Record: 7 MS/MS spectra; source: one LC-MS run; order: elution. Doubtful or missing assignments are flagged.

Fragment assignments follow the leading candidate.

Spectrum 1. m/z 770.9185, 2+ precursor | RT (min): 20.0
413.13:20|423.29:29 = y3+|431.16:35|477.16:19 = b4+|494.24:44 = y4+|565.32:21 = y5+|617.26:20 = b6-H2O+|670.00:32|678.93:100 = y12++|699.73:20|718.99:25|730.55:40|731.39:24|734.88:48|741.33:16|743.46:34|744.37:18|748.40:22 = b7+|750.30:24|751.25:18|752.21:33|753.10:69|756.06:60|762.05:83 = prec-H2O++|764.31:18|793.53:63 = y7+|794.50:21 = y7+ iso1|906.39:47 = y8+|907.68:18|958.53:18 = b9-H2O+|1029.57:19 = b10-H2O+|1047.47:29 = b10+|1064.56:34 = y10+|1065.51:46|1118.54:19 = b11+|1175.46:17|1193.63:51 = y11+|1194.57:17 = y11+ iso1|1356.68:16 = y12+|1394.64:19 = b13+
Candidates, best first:
- ALYEGTLDLAAYLK	toss-up, 50%
- ALYEGTIDLAAYLK	toss-up, 50%
These differ only by I and L, which have the same mass.

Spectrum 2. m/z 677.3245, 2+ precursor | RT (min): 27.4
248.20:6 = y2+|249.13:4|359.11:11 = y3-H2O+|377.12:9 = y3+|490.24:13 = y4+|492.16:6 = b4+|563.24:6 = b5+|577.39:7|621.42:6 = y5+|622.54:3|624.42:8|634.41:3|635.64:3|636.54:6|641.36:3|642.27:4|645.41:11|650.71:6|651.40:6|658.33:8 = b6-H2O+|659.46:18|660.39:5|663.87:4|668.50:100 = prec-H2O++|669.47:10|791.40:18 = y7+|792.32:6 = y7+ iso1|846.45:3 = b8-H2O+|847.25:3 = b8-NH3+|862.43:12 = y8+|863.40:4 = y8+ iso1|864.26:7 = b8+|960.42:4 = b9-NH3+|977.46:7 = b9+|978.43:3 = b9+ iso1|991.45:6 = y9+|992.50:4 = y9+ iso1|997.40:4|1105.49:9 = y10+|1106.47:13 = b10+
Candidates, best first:
- M[+15.9949]TNEALGMIETK	near certain, 99%
Mods: oxidation on M1 | Share of listed intensity explained: 71% | Backbone bonds with an ion: 8 of 11 | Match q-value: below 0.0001

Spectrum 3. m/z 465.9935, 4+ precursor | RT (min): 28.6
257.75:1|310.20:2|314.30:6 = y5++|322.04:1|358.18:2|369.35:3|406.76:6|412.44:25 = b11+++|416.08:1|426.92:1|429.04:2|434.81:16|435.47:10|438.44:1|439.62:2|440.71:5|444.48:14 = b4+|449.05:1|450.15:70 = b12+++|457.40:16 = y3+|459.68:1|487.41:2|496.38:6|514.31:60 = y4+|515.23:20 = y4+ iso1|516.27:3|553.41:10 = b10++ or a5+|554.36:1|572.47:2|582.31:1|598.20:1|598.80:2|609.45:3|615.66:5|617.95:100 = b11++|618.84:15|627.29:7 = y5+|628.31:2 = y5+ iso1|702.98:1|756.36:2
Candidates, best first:
- KEGEHPLSINELGFYK	near certain, 99%
Mods: none | Share of listed intensity explained: 76% | Backbone bonds with an ion: 4 of 15 | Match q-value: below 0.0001

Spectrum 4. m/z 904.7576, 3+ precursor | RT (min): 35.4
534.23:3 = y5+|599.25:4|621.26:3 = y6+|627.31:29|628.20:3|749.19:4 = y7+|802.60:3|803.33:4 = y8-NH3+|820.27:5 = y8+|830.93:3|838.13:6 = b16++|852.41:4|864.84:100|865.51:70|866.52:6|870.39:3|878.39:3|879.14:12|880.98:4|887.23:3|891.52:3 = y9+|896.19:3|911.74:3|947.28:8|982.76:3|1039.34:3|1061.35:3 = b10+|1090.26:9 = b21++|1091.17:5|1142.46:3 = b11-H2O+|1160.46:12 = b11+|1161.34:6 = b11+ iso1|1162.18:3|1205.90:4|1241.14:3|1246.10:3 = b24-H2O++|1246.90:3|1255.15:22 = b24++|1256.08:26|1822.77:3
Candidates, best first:
- AGLTIDDM[+15.9949]DLVEANEAFAAQSC[+57.0215]AVGK	very likely, 90%
Mods: oxidation on M8 and carbamidomethylation on C22 | Share of listed intensity explained: 21% | Backbone bonds with an ion: 9 of 25 | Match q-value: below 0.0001

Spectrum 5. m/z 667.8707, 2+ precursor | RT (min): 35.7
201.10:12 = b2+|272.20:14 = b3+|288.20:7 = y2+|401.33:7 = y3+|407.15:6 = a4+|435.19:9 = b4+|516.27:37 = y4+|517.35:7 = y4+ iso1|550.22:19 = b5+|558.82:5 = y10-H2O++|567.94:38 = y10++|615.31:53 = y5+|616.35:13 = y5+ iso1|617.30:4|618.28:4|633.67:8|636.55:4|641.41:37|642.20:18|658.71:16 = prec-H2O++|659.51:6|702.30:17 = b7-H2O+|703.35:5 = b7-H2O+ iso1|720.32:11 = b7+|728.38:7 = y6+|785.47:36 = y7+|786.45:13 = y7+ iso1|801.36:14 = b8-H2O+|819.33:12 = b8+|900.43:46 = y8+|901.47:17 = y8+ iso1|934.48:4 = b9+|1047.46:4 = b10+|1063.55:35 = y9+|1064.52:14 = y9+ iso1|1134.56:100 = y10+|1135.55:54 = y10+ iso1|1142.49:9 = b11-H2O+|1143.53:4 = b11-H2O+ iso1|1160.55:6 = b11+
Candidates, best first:
- TVAYDGIVDLLR	near certain, 99%
Mods: none | Share of listed intensity explained: 89% | Backbone bonds with an ion: 10 of 11 | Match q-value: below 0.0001

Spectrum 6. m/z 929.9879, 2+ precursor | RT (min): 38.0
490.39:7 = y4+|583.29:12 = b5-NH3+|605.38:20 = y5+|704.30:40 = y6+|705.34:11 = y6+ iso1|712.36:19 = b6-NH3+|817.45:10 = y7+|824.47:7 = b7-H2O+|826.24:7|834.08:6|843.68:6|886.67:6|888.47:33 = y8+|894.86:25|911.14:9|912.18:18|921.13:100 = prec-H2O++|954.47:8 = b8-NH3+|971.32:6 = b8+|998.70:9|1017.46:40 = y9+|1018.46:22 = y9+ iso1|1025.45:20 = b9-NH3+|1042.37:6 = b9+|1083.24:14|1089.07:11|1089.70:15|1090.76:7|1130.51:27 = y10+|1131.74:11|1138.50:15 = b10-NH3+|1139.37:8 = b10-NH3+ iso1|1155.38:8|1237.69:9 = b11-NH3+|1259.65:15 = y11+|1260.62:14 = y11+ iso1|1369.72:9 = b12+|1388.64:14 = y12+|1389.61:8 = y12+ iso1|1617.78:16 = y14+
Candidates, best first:
- QLTQEEIEAIVDETIK	near certain, 99%
Mods: none | Share of listed intensity explained: 77% | Backbone bonds with an ion: 10 of 15 | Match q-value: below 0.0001

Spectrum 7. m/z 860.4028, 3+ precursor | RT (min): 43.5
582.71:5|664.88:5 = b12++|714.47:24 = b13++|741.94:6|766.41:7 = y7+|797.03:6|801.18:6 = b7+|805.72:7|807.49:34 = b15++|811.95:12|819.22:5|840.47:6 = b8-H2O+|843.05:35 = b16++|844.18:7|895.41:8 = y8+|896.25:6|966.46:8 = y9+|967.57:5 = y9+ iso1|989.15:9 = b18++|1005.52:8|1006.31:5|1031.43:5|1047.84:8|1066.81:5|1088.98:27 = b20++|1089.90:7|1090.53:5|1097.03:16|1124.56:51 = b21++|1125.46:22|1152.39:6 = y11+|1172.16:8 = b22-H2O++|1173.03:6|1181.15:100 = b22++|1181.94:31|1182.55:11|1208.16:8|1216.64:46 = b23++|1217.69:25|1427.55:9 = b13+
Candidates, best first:
- VQITDDEGIEDLVDAAEYEAAIAE	toss-up, 60%
- something else	toss-up, 40%

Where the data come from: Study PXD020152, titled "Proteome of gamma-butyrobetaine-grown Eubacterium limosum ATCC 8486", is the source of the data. The sample derives from Eubacterium limosum. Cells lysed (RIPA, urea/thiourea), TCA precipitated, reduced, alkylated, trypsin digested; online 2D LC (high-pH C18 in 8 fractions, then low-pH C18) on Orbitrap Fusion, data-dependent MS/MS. The sample: strain: ATCC 8486; genome: CP019962.1; material: cells; treatment: gamma-butyrobetaine as growth substrate; dose: 50 mM; medium: defined anaerobic low salt medium. Digestion was done with trypsin. Data acquired on Orbitrap Fusion. Expect fragment mass errors of up to 0.5 m/z.